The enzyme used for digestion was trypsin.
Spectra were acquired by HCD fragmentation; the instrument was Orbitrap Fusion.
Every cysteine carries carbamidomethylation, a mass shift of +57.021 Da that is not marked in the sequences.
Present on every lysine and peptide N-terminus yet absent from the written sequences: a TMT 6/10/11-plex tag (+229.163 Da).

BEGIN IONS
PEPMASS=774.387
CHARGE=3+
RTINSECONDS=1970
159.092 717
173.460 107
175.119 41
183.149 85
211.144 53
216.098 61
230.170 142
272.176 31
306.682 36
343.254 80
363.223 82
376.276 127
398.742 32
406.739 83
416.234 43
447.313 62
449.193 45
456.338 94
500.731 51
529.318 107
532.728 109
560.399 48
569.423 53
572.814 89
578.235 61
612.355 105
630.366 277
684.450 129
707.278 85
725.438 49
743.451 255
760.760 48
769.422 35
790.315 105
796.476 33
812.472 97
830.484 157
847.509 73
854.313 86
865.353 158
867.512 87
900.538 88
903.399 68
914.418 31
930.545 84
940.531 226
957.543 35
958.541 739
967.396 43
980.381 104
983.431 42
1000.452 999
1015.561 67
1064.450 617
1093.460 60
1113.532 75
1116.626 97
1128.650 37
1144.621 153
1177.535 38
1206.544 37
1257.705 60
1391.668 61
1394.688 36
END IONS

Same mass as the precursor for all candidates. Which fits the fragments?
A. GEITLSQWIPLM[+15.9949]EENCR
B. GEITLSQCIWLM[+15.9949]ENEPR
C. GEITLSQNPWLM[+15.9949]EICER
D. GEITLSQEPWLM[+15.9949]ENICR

A; GEITLSQWIPLM[+15.9949]EENCR.

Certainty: confident, 99%
Peak annotations:
immonium W 159.092
y1 175.119
int IP-CO 183.149
int IP 211.144
int SQ 216.098
intact tag 230.170
b2 416.234
y3 449.193
y8-CH4SO^2 500.731
b3 529.318
y8^2 532.728
y4 578.235
b4-H2O 612.355
b4 630.366
y5 707.278
b5-H2O 725.438
b5 743.451
y6-CH4SO 790.315
b6-H2O 812.472
b6 830.484
y6 854.313
y7-CH4SO 903.399
a7 930.545
b7-H2O 940.531
b7 958.541
y7 967.396
y8-CH4SO 1000.452
y8 1064.450
y9-CH4SO 1113.532
a8 1116.626
b8 1144.621
y9 1177.535
b9 1257.705